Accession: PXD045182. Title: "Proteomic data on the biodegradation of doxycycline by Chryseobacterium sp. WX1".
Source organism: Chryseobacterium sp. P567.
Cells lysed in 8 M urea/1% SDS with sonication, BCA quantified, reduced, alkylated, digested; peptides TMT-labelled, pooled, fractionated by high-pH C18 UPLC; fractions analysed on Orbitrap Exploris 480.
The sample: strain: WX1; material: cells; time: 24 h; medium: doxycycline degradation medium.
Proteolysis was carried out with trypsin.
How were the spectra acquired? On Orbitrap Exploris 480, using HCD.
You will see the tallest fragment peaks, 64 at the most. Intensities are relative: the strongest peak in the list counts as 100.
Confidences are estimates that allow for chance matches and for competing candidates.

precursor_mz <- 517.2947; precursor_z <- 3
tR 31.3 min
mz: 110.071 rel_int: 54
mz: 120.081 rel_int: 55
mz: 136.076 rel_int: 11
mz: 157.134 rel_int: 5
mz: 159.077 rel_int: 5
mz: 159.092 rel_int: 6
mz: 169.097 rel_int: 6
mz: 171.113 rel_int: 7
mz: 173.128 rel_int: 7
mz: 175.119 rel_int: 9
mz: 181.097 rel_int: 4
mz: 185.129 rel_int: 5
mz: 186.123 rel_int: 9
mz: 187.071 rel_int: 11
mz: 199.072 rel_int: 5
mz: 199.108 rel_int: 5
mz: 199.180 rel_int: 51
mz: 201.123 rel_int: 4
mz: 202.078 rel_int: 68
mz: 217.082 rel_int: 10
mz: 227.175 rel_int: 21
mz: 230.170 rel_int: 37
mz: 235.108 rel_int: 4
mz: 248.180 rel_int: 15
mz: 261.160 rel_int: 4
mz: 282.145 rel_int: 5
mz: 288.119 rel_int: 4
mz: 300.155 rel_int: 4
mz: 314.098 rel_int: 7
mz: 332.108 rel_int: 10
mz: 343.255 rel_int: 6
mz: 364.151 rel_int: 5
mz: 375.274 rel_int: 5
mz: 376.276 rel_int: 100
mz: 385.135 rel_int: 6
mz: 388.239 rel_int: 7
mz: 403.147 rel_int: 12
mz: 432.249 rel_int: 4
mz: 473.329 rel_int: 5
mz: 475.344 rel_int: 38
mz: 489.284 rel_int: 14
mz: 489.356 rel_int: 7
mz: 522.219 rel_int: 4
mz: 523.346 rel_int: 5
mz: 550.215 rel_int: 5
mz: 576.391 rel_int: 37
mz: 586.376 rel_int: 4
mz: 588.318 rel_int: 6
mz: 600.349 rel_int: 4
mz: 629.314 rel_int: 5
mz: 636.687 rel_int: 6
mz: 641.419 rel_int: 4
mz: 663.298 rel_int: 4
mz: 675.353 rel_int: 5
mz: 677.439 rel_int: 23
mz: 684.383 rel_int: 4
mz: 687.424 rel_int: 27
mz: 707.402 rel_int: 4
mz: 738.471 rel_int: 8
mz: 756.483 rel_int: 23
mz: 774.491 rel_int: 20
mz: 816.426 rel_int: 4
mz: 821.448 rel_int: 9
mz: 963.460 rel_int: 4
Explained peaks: 120.081 imm F, 157.134 internal LA-CO, 159.077 internal AD-CO, 171.113 internal PT-CO, 173.128 internal TV-CO, 181.097 internal PT-H2O, 185.129 internal LA, 187.071 internal AD, 199.072 internal DT-H2O, 199.108 internal PT, 199.180 a2, 201.123 internal TV, 217.082 internal DT, 227.175 b2, 230.170 cleaved tag, 288.119 internal ADT, 300.155 internal LAD, 314.098 internal DTD-H2O, 332.108 internal DTD, 364.151 internal TDF, 376.276 y1, 403.147 internal ADTD, 475.344 y2, 576.391 y3, 629.314 b6, 677.439 y4, 756.483 y5-H2O, 774.491 y5
Putative peptide: ILADTDFPTTVK(tmt) - 99%
Modifications: a TMT 6/10/11-plex tag on K12; Precursor error: +1.3 ppm; Intensity explained: 60%; Bonds covered: 7 of 11; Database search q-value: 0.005